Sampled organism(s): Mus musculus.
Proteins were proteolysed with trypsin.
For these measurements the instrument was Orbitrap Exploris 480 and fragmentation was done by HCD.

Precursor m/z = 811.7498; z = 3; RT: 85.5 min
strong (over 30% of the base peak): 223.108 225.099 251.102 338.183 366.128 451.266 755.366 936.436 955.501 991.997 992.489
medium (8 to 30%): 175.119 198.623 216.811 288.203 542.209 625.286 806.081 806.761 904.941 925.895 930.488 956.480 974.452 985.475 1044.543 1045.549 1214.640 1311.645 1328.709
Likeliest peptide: HSILPVDDDINGLNEEQKQLR 90%
Chemical formula: C103H169N31O37; Calculated monoisotopic mass: 2432.2296 Da; Share of listed intensity explained: 49%; Bonds covered: 9 of 20; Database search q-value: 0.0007; Neutral mass: 2432.228 Da; Termini: one end was not made by the enzyme
Assignments:
ion	m/z
y1	175.12
b2	225.10
y2	288.20
b3	338.18
b4	451.27
internal PVDDD	542.21
precursor-NH3 3+	806.08
y7	930.49
b17-H2O 2+	936.44
b9-H2O	974.45
y17 2+	992.00
y8	1044.54
y8 isotope	1045.55
y10	1214.64
y11-NH3	1311.65
y11	1328.71